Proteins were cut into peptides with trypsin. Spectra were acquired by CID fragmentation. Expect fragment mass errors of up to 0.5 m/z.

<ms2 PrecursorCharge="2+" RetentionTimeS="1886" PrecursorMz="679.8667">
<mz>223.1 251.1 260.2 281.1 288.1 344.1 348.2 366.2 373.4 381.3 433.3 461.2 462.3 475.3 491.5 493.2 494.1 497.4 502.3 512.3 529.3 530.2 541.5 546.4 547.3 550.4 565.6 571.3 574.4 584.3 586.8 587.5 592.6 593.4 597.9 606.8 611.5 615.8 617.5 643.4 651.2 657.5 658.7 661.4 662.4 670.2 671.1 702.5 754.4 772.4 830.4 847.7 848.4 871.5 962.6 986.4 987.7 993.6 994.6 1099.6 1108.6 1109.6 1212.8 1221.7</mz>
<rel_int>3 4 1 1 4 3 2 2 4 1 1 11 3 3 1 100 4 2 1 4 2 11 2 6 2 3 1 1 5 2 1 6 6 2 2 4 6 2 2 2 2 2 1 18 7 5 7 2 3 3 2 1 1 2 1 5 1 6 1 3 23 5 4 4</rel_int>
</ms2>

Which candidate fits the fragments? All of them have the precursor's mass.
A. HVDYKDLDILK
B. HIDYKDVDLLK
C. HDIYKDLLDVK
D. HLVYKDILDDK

Candidate B: HIDYKDVDLLK.

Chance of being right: 0.99
Fragment annotation:
1108.6	y9+
671.1	precursor-H2O++
993.6	y8+
611.5	y10++
587.5	y5+
1109.6	y9+ iso1
986.4	b8+
512.3	b4-NH3+
1212.8	b10+
373.4	y3+
1221.7	y10+
251.1	b2+
1099.6	b9+
772.4	b6+
754.4	b6-H2O+
702.5	y6+
871.5	b7+
994.6	y8+ iso1